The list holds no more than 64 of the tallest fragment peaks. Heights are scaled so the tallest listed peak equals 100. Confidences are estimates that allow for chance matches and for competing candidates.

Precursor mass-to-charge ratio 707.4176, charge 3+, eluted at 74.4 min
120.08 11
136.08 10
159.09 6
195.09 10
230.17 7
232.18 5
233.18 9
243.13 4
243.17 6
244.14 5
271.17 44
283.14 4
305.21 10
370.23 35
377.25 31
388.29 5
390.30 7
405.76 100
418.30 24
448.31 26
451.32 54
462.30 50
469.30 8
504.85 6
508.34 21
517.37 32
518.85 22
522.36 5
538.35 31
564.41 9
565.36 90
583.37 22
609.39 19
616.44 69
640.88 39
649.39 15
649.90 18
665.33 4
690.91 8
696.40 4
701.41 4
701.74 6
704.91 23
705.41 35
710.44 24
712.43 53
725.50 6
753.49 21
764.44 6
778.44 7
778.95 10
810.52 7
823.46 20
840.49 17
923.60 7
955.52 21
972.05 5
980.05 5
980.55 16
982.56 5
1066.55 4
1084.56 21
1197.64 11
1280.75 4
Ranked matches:
1. [TMTpro]-LVVHGLLEDQFGGK[TMTpro]	0.99
Modifications: a TMTpro tag on the N-terminus and a TMTpro tag on K14; Mass error: +1.1 ppm; Cleavages seen: 13 of 13; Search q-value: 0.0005; Protein's organism: Mus musculus
Labelled peaks: y1 451.32, y2 508.34, y3 565.36, y4 712.43, y5 840.49, y6 955.52, y7 1084.56, y8 1197.64, b1 418.30, b2 517.37, b3 616.44, b4 753.49, b4²⁺ 377.25, b5 810.52, b5²⁺ 405.76, b6 923.60, b6²⁺ 462.30, b7²⁺ 518.85, b8²⁺ 583.37, b9 1280.75, b9²⁺ 640.88, b10²⁺ 704.91, b11²⁺ 778.44, y5-NH3 823.46, y7-H2O 1066.55, b10-NH3²⁺ 696.40, a1 390.30, a4 725.50, p-H2O³⁺ 701.41, p-NH3³⁺ 701.74, HG internal 195.09, LE internal 243.13, imm. F 120.08, cleaved tag 305.21, b10²⁺ 13C 705.41, b11²⁺ 13C 778.95

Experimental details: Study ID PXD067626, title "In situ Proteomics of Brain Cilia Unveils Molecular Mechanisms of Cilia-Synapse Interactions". The origin of the sample is Mus musculus. Conditions of this sample: extract: streptavidin-enriched biotinylated proteins; fraction: fraction 8. Digestion: trypsin. Note that fragmentation was by HCD.